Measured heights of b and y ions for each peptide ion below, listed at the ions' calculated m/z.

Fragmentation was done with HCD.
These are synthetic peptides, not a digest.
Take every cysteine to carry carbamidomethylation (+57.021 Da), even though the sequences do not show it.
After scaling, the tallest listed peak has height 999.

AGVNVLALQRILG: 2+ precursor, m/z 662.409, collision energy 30
189.123 90 y2
228.134 120 b3
342.177 310 b4
441.246 330 b5
458.309 130 y4
511.809 330 b10^2
554.330 140 b6
568.351 50 b11^2
586.367 240 y5
625.367 70 b7
699.451 360 y6
738.451 30 b8
770.488 779 y7
883.572 999 y8
982.641 160 y9
1022.611 70 b10
1096.684 150 y10
1135.695 60 b11

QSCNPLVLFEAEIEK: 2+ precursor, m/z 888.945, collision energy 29
147.113 136 y1
216.098 62 b2
276.155 99 y2
376.129 148 b3
389.239 86 y3
490.171 185 b4
518.282 86 y4
589.319 123 y5
644.363 148 y11^2
700.308 74 b6
718.362 173 y6
799.377 123 b7
865.430 456 y7
912.461 86 b8
978.514 999 y8
1077.583 345 y9
1190.667 111 y10
1287.719 789 y11
1401.762 173 y12
1561.793 62 y13

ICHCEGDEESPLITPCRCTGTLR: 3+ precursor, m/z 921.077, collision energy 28
175.119 222 y1
274.122 155 b2
411.181 488 b3
560.771 178 y9^2
571.212 155 b4
611.295 200 y10^2
700.254 178 b5
772.905 133 y13^2
816.421 422 y14^2
872.303 155 b7
880.943 111 y15^2
945.464 378 y16^2
1002.977 89 y17^2
1031.488 800 y18^2
1096.010 555 y19^2
1176.025 999 y20^2
1244.554 755 y21^2

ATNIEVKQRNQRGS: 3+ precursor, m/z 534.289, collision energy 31
173.092 97 b2
287.135 134 b3
359.191 24 y6^2
400.219 37 b4
423.220 73 y7^2
487.268 171 y8^2
536.802 353 y9^2
601.323 999 y10^2
657.865 390 y11^2
714.887 621 y12^2
765.411 61 y13^2

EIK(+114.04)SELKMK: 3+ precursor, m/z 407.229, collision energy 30
147.113 739 y1
203.628 40 y3^2
243.134 50 b2
260.170 909 y4^2
278.153 999 y2
324.691 20 y5^2
368.207 529 y6^2
406.248 819 y3
471.766 90 b7^2
485.272 50 b3
489.276 509 y7^2
519.332 759 y4
537.287 30 b8^2
545.818 70 y8^2
572.304 90 b4
648.375 270 y5
735.407 619 y6
814.430 20 b6
942.525 20 b7

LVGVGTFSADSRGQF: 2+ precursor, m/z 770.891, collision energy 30
166.086 90 y1
213.160 380 b2
270.181 589 b3
369.250 110 b4
426.271 40 b5
507.267 30 y4
507.736 20 y9^2
527.319 20 b6
558.259 20 y10^2
586.770 20 y11^2
594.299 320 y5
636.304 20 y12^2
664.815 40 y13^2
709.326 160 y6
714.349 30 y14^2
780.363 220 y7
867.396 609 y8
1014.464 420 y9
1115.512 210 y10
1172.533 999 y11
1271.601 70 y12
1328.623 390 y13

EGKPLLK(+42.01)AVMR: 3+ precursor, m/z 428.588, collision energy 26
175.119 90 y1
203.118 30 y3^2
238.636 20 y4^2
306.159 190 y2
315.166 10 b3
323.689 130 y5^2
380.231 50 y6^2
405.228 360 y3
476.265 999 y4
485.299 40 y8^2
525.303 20 b5
577.858 30 y10^2
646.370 370 y5
759.455 30 y6
969.591 20 y8